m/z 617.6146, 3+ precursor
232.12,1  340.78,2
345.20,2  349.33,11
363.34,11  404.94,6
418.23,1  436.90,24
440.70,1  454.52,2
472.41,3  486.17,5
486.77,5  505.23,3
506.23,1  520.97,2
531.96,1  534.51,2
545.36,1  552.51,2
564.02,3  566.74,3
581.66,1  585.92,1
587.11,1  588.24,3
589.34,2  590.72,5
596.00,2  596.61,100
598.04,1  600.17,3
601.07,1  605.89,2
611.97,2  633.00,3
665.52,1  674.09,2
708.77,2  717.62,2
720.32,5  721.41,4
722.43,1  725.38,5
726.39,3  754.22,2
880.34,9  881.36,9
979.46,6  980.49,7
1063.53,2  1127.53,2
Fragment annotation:
m/z 505.23: y4
m/z 720.32: y6 +SQ
m/z 880.34: y7 +C[Carbamidomethyl]
m/z 979.46: y8 +V
m/z 588.24: b3 +[TMT6plex]-DGW
m/z 725.38: b4 +H
m/z 363.34: b4²⁺
m/z 436.90: b5²⁺ +M[Oxidation]
m/z 486.17: b6²⁺ +V
m/z 566.74: b7²⁺ +C[Carbamidomethyl]
m/z 506.23: y4 iso1
Peptide call: [TMT6plex]-DGWHM[Oxidation]VC[Carbamidomethyl]SQSWGR (99%)
Modified residues: a TMT 6/10/11-plex tag on the N-terminus, oxidation on M5 and carbamidomethylation on C7 | Formula: C76[13C]4H116N23[15N]O23S2 | Mass error: +1.5 ppm | Intensity explained: 27% | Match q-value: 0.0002 | Source protein: T-cell surface glycoprotein CD5 (CD5, P06127) | Species: Homo sapiens

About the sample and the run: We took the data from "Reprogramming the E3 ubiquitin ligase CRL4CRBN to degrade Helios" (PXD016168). The material is from Homo sapiens. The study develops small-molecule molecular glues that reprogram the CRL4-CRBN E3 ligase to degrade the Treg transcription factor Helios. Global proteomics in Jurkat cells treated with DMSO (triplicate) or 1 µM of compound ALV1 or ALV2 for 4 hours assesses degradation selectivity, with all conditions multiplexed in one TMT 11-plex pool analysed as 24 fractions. Conditions of this sample: run type: fraction series; strain: Jurkat; material: cells; health: T-cell acute lymphoblastic leukemia cell line; time: 4 hours; tmt channels: vehicle (DMSO) x3, ALV1 1 µM, ALV2 1 µM; fraction: 7. Protein cleavage by trypsin. Precursors were fragmented using CID; instrument: Orbitrap Fusion Lumos. Expect fragment mass errors of up to 0.5 m/z.